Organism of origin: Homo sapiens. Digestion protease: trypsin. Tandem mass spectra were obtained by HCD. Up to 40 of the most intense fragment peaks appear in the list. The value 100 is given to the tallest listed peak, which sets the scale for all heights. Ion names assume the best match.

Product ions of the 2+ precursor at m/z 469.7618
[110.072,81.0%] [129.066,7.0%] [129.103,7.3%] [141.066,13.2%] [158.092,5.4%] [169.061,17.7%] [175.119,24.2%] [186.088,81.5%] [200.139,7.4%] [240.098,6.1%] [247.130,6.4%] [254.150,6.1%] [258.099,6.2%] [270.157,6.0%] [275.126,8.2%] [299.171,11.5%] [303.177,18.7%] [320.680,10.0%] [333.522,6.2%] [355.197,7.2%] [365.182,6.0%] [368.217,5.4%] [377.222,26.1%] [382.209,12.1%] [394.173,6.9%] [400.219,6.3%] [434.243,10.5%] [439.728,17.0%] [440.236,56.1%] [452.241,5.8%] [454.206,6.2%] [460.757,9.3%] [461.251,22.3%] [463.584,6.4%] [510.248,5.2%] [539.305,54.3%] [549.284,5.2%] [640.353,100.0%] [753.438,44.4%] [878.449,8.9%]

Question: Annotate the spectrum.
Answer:
175.119 y1
303.177 y2
440.236 y3
539.305 y4
270.157 y4++
640.353 y5
320.680 y5++
753.438 y6
377.222 y6++
434.243 y7++
186.088 b2
299.171 b3
400.219 b4
368.217 y6-H2O++
169.061 b2-NH3
382.209 b4-H2O
158.092 a2
460.757 p-H2O++
461.251 p-NH3++
110.072 Imm-H

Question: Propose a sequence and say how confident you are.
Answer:
#1 ANLTVHQR - 99%